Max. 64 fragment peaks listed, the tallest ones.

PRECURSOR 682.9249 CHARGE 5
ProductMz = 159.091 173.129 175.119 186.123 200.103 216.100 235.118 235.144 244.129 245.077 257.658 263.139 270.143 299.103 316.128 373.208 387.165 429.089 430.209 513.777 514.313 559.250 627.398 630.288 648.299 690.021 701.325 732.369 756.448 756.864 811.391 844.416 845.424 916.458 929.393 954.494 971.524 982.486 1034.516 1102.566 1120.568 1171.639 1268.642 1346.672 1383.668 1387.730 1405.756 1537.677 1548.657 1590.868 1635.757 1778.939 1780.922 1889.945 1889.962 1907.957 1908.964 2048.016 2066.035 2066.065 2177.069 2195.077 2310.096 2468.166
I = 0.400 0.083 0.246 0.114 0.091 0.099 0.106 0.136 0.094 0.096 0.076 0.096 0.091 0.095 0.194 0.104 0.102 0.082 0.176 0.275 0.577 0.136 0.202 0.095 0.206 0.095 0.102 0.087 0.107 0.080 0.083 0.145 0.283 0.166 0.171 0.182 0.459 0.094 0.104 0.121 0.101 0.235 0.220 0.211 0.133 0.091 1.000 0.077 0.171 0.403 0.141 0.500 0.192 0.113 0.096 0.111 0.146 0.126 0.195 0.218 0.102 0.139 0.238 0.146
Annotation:
* 175.119 = y1+
* 514.313 = y4+
* 257.658 = y4++
* 627.398 = y5+
* 756.448 = y6+
* 971.524 = y8+
* 1171.639 = y10+
* 1405.756 = y12+
* 1590.868 = y14+
* 1778.939 = y16+
* 1907.957 = y17+
* 954.494 = y17++
* 2066.035 = y19+
* 2195.077 = y20+
* 732.369 = y20+++
* 2310.096 = y21+
* 2468.166 = y23+
* 244.129 = b3+
* 430.209 = b4+
* 559.250 = b5+
* 630.288 = b6+
* 701.325 = b7+
* 1387.730 = y12-H2O+
* 1889.962 = y17-H2O+
* 2048.016 = y19-H2O+
* 2177.069 = y20-H2O+
* 186.123 = int GK
* 200.103 = int AQ
* 216.100 = int SQ
* 235.118 = int PH
* 245.077 = int DE
* 316.128 = int WE
* 387.165 = int WEA
* 159.091 = immonium W
* 1908.964 = y17+ isotope
Shortlist: {"SGVWEAAQNGTDEGTEGMGKPHSISQELPNKR": "99%"}
Chemical formula: C142H224N44O52S; Theoretical neutral mass: 3409.5957 Da; Precursor error: -2.2 ppm; Matched intensity: 64%; Bond coverage: 19 of 31; Order not shown by the fragments: S1-V3, Q8-N9, G10-T11, G14-T15, G17-M18, G19-K20, P21-H22, S23-I24, S25-Q26, P29-K31

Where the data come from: Organism(s): Cricetulus griseus. Experimental condition: strain: CHO cells; material: cells; extract: membrane fraction. The digestion used trypsin. Spectrometer: Q Exactive HF. Fragment peaks have been charge-reduced to 1+ wherever their charge could be determined.